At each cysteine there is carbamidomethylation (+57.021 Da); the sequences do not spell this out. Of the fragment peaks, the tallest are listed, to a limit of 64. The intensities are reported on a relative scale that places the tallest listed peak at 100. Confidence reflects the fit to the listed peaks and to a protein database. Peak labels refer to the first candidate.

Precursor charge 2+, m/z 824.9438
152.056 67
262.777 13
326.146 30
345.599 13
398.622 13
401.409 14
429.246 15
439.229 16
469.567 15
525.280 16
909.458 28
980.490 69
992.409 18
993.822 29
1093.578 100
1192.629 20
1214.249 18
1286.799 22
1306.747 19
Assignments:
m/z 909.46: y(7)
m/z 980.49: y(8)
m/z 1093.58: y(9)
m/z 1192.63: y(10)
m/z 326.15: b(5)-H2O
m/z 439.23: b(6)-H2O
Sequences that fit:
1) GTGGALVLAIYDEIQ[Deamidated]K (prob. 0.80)

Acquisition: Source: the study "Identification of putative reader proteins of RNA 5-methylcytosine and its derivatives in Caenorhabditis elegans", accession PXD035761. Biological source: Caenorhabditis elegans. Protein cleavage by trypsin. Spectra from Q Exactive. Peaks come from MaxQuant's processed lists, in which most multiply charged fragments are given as 1+.